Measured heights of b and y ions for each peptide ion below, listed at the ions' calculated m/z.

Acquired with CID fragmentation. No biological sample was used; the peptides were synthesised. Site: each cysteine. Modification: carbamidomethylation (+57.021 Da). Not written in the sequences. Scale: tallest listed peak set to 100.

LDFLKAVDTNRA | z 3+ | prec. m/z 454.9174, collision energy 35
229.118 34 b(2)
231.127 2 y(4) 2+
288.640 3 y(5) 2+
360.199 5 y(3)
376.187 5 b(3)
394.239 3 b(7) 2+
437.741 15 y(8) 2+
461.247 12 y(4)
489.271 2 b(4)
494.283 32 y(9) 2+
559.298 15 b(10) 2+
567.817 57 y(10) 2+
576.274 20 y(5)
617.366 8 b(5)
625.330 100 y(11) 2+
675.342 5 y(6)
688.403 3 b(6)
746.379 3 y(7)
787.471 3 b(7)

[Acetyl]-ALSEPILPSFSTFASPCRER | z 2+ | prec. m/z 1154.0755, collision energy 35
443.214 2 b(4)
540.266 1 b(5)
605.785 2 y(10) 2+
653.350 2 b(6)
679.320 1 y(11) 2+
717.346 2 y(5)
771.362 14 y(13) 2+
804.378 3 y(6)
827.904 9 y(14) 2+
932.972 100 y(16) 2+
997.494 2 y(17) 2+
1022.484 2 y(8)
1041.010 3 y(18) 2+
1097.588 5 b(10)
1123.531 4 y(9)
1210.563 1 y(10)
1541.717 3 y(13)
1847.888 5 b(17)

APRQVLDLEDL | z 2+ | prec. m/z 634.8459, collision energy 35
247.129 10 y(2)
325.198 1 b(3)
376.171 4 y(3)
390.722 2 b(7) 2+
447.264 9 b(8) 2+
453.257 2 b(4)
489.255 8 y(4)
511.785 28 b(9) 2+
552.325 10 b(5)
569.299 100 b(10) 2+
599.327 1 y(10) 2+
604.282 8 y(5)
665.409 24 b(6)
717.367 5 y(6)
780.436 18 b(7)
893.520 22 b(8)
1022.563 25 b(9)
1137.590 3 b(10)

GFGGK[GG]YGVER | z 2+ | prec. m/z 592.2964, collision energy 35
175.119 4 y(1)
205.097 3 b(2)
262.119 2 b(3)
304.162 15 y(2)
319.140 2 b(4)
403.230 8 y(3)
433.230 24 y(6) 2+
460.251 48 y(4)
461.741 24 y(7) 2+
490.251 100 y(8) 2+
561.278 26 b(5)
563.786 24 y(9) 2+
623.315 75 y(5)
724.341 19 b(6)
781.363 4 b(7)
865.453 8 y(6)
880.431 11 b(8)
922.474 8 y(7)
979.496 22 y(8)
1009.474 7 b(9)

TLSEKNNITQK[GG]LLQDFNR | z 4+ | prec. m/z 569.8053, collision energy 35
215.139 6 b(2)
340.162 2 y(5) 2+
394.201 2 b(7) 2+
396.704 2 y(6) 2+
425.898 1 y(9) 3+
431.214 2 b(4)
436.230 9 y(3)
450.743 7 b(8) 2+
459.581 3 y(10) 3+
495.607 3 b(12) 3+
501.267 3 b(9) 2+
533.302 4 b(13) 3+
551.257 16 y(4)
559.309 1 b(5)
614.330 1 b(15) 3+
616.003 1 y(14) 3+
638.344 6 y(9) 2+
659.017 3 y(15) 3+
663.353 1 b(16) 3+
679.316 6 y(5)
686.365 1 b(11) 2+
688.027 90 y(16) 3+
688.868 100 y(10) 2+
701.367 1 b(17) 3+
725.722 2 y(17) 3+
742.907 2 b(12) 2+
745.410 2 y(11) 2+
787.394 4 b(7)
792.400 2 y(6)
799.449 1 b(13) 2+

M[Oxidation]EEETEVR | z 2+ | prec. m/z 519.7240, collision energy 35
175.119 17 y(1)
274.187 40 y(2)
277.085 37 b(2)
381.685 7 y(6) 2+
403.230 30 y(3)
406.128 40 b(3)
446.206 13 y(7) 2+
504.278 52 y(4)
535.170 15 b(4)
633.320 75 y(5)
636.218 5 b(5)
762.363 100 y(6)
765.261 28 b(6)
864.329 12 b(7)
891.405 23 y(7)

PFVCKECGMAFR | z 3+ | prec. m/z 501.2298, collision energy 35
175.119 3 y(1)
245.128 24 b(2)
262.636 3 y(4) 2+
322.187 3 y(2)
344.197 6 b(3)
371.162 4 y(6) 2+
381.186 3 b(6) 2+
393.224 8 y(3)
461.202 5 b(7) 2+
489.712 4 b(8) 2+
524.265 4 y(4)
579.746 33 y(9) 2+
581.286 13 y(5)
629.280 100 y(10) 2+
632.323 3 b(5)
702.815 78 y(11) 2+
741.317 9 y(6)
870.360 6 y(7)
998.455 3 y(8)

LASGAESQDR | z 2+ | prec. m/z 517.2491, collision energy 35
175.119 7 y(1)
185.128 20 b(2)
272.160 12 b(3)
290.146 10 y(2)
329.182 5 b(4)
353.162 3 y(6) 2+
381.672 3 y(7) 2+
400.219 17 b(5)
418.204 15 y(3)
425.188 89 y(8) 2+
460.707 14 y(9) 2+
505.237 72 y(4)
529.262 10 b(6)
616.294 9 b(7)
634.279 51 y(5)
705.316 19 y(6)
744.352 6 b(8)
762.338 30 y(7)
849.370 100 y(8)
859.379 6 b(9)
920.407 6 y(9)

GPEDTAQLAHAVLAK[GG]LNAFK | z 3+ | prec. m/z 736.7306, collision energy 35
284.124 11 b(3)
294.181 9 y(2)
365.218 8 y(3)
399.151 15 b(4)
417.745 5 y(6) 2+
453.264 14 y(7) 2+
479.261 23 y(4)
500.199 12 b(5)
509.806 32 y(8) 2+
510.741 9 b(10) 2+
546.259 30 b(11) 2+
559.340 6 y(9) 2+
571.236 14 b(6)
592.345 33 y(5)
594.859 9 y(10) 2+
595.794 27 b(12) 2+
652.336 26 b(13) 2+
663.388 38 y(11) 2+
687.854 24 b(14) 2+
699.294 70 b(7)
755.449 21 y(13) 2+
808.923 9 b(15) 2+
812.378 12 b(8)
819.478 27 y(14) 2+
834.483 47 y(6)
854.996 76 y(15) 2+
865.465 15 b(16) 2+
883.416 17 b(9)
905.520 100 y(7)
922.487 11 b(17) 2+
958.005 18 b(18) 2+
963.034 97 y(17) 2+
1018.604 56 y(8)
1020.474 14 b(10)
1027.555 41 y(18) 2+
1031.539 36 b(19) 2+
1091.512 9 b(11)
1117.673 9 y(9)
1188.710 2 y(10)
1190.580 11 b(12)
1303.664 8 b(13)
1325.769 5 y(11)
1374.701 9 b(14)

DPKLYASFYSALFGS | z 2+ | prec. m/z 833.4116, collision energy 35
310.140 7 y(3)
341.182 3 b(3)
423.224 5 y(4)
454.266 5 b(4)
494.261 3 y(5)
581.293 8 y(6)
617.329 15 b(5)
622.303 5 b(11) 2+
678.845 37 b(12) 2+
688.366 25 b(6)
727.372 2 y(13) 2+
744.356 19 y(7)
752.380 100 b(13) 2+
775.398 24 b(7)
780.890 28 b(14) 2+
891.425 8 y(8)
922.467 20 b(8)
978.457 10 y(9)
1049.494 9 y(10)
1085.530 22 b(9)
1172.562 7 b(10)
1212.557 5 y(11)
1243.599 16 b(11)
1325.641 2 y(12)
1356.683 36 b(12)
1503.752 2 b(13)